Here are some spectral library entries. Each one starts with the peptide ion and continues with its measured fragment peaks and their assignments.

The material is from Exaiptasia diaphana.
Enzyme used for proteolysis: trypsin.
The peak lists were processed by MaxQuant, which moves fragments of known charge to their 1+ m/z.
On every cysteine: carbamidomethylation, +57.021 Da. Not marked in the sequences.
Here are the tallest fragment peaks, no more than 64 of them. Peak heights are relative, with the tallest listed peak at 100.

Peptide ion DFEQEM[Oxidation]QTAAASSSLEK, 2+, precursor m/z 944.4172
[120.08 5] "immonium F"; [126.03 5]; [126.06 3]
[129.10 3] "y1-H2O"; [147.11 8] "y1"; [168.07 3]
[178.29 9]; [230.11 5] "int QT"; [235.11 42] "a2"
[240.10 16] "int EQ-H2O"; [241.08 5]; [252.06 3]
[258.11 30] "int EQ"; [258.14 5] "y2-H2O"; [263.10 32] "b2"
[276.16 9] "y2"; [293.09 3]; [311.10 5]
[369.14 10] "int EQE-H2O"; [387.15 6] "int EQE"; [389.15 6]
[389.24 6] "y3"; [392.14 26] "b3"; [409.17 8]
[476.27 10] "y4"; [520.20 16] "b4"; [563.31 9] "y5"
[621.25 3] "a5"; [630.32 5]; [631.24 3] "b5-H2O"
[632.22 6] "b5-NH3"; [649.25 44] "b5"; [650.34 22] "y6"
[687.26 6]; [717.35 9]; [737.37 48]
[780.28 16]; [787.35 3]; [789.38 5]
[808.40 64]; [830.44 7]; [879.44 70]
[886.43 5]; [908.50 3]; [926.51 12]
[962.47 5]; [980.49 100]; [980.60 3]
[1009.39 8]; [1062.42 6]; [1090.54 8]
[1091.52 26]; [1108.55 76]; [1204.55 7]
[1221.58 6] "y12-H2O"; [1222.56 7] "y12-NH3"; [1239.59 92] "y12"
[1350.62 6] "y13-H2O"; [1368.63 62] "y13"; [1478.68 16] "y14-H2O"
[1479.66 8] "y14-NH3"; [1496.69 20] "y14"; [1789.87 24]
[1887.87 10]
Posterior probability: 99%